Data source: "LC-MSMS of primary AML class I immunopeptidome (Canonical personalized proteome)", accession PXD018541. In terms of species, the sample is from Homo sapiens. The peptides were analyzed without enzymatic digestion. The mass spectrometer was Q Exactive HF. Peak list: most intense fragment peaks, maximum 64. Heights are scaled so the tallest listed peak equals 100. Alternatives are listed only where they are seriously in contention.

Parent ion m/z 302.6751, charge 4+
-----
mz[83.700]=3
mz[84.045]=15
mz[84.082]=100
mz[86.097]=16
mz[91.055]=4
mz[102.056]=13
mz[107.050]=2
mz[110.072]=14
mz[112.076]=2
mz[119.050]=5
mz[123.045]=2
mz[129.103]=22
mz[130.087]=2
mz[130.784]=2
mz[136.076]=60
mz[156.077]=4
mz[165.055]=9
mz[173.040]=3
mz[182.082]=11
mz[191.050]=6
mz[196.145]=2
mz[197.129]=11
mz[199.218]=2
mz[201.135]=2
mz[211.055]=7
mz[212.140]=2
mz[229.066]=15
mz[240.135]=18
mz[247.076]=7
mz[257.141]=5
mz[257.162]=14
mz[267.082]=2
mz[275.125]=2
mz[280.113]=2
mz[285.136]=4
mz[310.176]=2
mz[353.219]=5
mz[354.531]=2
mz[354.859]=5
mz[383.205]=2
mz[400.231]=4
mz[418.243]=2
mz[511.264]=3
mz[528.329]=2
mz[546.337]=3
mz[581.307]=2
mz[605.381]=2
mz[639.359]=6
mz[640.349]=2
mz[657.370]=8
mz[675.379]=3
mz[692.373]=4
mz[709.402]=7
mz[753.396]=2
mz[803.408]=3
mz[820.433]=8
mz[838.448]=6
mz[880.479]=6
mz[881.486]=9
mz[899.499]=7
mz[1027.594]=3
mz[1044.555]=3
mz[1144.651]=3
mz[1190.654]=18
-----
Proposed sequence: KQIEKRDKY, 99%
Modifications: none
Molecular formula: C53H90N16O16
Calculated mass: 1206.6721 Da
Explained intensity: 56%
Protein match: Pre-mRNA-splicing factor SYF2 (SYF2, O95926)
Position in protein: 188-196
Species: Homo sapiens
Order taken from the database: K1-Q2, R6-D7
Fragment assignments: 84.045 immonium E-H2O | 84.082 immonium K-NH3 | 86.097 immonium L/I | 102.056 immonium E | 136.076 immonium Y | 182.082 y1 | 240.135 b2-NH3 | 257.162 b2 | 310.176 y2 | 353.219 b3-NH3 | 400.231 internal KRD | 528.329 internal KRDK | 581.307 y4 | 692.373 y5-NH3 | 709.402 y5 | 820.433 y6-H2O | 838.448 y6 | 881.486 b7-NH3